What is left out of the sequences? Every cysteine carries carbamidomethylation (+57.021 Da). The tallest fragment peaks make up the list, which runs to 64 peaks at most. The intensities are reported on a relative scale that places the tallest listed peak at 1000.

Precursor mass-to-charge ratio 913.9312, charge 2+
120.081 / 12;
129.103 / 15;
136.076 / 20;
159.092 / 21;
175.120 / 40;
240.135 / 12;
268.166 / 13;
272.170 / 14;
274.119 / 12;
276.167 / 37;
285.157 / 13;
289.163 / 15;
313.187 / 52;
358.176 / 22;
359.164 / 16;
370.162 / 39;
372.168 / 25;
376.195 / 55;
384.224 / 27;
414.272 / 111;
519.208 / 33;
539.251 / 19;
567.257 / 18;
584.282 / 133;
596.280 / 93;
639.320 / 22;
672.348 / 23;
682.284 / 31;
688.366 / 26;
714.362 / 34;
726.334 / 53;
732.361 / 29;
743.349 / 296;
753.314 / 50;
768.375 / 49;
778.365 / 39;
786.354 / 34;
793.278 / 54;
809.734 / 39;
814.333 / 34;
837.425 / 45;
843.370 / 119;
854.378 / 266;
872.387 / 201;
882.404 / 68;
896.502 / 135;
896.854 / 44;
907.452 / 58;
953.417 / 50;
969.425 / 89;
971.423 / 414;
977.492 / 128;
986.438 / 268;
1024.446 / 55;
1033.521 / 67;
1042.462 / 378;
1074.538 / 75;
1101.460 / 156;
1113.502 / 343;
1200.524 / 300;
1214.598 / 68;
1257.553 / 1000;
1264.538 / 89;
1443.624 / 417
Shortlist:
1. VVNAWGSAAGAGSDFFDR (99%)
Formula: C81H115N23O26 | Theoretical neutral mass: 1825.8384 Da | Precursor mass error: +5.2 ppm | Species: Toxoplasma gondii
Assigned peaks: 120.081: Imm-F; 159.092: Imm-W; 175.120: y1; 285.157: internal-VNA; 313.187: b3; 372.168: internal-NAW; 384.224: b4; 567.257: y4-NH3; 584.282: y4; 682.284: y5-NH3; 714.362: b7; 768.375: b8-NH3; 786.354: y6; 843.370: y7; 953.417: y9-H2O; 971.423: y9; 1024.446: y10-H2O; 1042.462: y10; 1113.502: y11; 1200.524: y12; 1257.553: y13; 1443.624: y14

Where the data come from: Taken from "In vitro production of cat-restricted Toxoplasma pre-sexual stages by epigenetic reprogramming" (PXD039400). The study's record names Homo sapiens and Toxoplasma gondii RH. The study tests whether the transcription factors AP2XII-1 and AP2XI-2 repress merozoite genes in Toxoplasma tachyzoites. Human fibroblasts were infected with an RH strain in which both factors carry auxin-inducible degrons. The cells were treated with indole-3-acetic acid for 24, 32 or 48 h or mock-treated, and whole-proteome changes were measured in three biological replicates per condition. Recorded for this sample: strain: RH AP2XII-1 mAID / AP2XI-2 mAID; material: infected human foreskin fibroblast cells; genotype: AP2XII-1 and AP2XI-2 conditional double knockdown (auxin-inducible degron); treatment: indole-3-acetic acid (AP2 depletion); time: 48 h; medium: DMEM with 10% fetal bovine serum. The protease used was trypsin. The peptides were measured on Q Exactive HF.